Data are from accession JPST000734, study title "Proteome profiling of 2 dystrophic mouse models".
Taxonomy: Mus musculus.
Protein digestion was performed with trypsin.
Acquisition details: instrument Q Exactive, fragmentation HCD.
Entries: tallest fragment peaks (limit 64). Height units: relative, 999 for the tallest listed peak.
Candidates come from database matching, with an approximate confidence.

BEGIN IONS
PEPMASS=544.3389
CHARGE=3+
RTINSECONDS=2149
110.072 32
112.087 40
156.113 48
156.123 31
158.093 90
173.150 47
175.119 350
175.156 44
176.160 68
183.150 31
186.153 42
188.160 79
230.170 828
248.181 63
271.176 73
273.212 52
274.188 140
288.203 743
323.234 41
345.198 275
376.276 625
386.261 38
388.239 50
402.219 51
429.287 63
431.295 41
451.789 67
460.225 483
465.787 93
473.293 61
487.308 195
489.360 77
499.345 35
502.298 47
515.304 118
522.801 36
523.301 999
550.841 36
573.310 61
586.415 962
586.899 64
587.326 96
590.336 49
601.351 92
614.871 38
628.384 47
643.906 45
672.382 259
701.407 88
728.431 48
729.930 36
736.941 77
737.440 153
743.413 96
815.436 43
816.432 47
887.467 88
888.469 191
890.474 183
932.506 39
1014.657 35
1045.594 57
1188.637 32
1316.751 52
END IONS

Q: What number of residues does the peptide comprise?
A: 8 residues.

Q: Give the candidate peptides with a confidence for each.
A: [TMT6plex]-DDLK[TMT6plex]DPIK[TMT6plex] (high, 99%)

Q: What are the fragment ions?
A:
376.276  y1
489.360  y2
586.415  y3
643.906  y7++
345.198  b1
460.225  b2
573.310  b3
465.787  b4++
1045.594  b5
523.301  b5++
701.407  DLK[TMT6plex]D internal
230.170  cleaved tag